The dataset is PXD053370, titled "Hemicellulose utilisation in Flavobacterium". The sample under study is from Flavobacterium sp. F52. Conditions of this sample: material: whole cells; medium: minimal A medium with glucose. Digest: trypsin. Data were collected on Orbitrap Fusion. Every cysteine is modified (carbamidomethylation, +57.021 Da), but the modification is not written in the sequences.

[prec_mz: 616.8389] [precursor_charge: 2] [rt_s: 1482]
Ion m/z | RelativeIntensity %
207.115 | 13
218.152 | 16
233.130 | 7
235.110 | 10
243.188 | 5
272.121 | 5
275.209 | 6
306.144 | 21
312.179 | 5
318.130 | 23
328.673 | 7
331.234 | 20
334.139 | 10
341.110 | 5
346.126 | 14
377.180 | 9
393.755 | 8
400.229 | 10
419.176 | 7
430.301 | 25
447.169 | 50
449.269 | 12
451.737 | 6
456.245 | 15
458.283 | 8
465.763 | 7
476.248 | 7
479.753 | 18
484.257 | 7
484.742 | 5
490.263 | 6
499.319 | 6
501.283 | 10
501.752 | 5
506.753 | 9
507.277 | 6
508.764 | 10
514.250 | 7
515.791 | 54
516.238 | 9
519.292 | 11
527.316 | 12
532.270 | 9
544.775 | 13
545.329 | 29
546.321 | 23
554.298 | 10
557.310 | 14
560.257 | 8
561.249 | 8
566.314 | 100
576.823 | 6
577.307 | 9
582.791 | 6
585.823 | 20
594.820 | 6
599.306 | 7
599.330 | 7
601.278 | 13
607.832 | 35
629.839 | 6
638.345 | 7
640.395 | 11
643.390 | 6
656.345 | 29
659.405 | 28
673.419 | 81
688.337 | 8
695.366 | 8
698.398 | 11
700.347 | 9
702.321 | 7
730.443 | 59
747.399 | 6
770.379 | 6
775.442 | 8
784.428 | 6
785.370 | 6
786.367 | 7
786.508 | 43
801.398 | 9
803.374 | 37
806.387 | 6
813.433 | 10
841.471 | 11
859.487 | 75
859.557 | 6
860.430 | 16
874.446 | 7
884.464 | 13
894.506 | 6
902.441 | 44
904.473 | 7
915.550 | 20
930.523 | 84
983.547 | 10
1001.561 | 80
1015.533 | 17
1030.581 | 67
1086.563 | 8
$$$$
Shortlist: {"TTEELAEKLAK": "95%"}
Mods: none
Calculated monoisotopic mass: 1231.6660 Da
Precursor mass error: -2.2 ppm
Intensity explained: 24%
Observed mass: 1231.663 Da
Order not shown by the fragments: E3-L5, A6-K8
Peaks accounted for: y_10^2 at 566.314, y_9 at 1030.581, y_9^2 at 515.791, b_8 at 902.441, precursor-H2O^2 at 607.832, y_6 at 659.405, y_3 at 331.234, b_9 at 1015.533, y_2 at 218.152, y_10-H2O^2 at 557.310, b_10 at 1086.563, a_8 at 874.446, y_9-NH3^2 at 507.277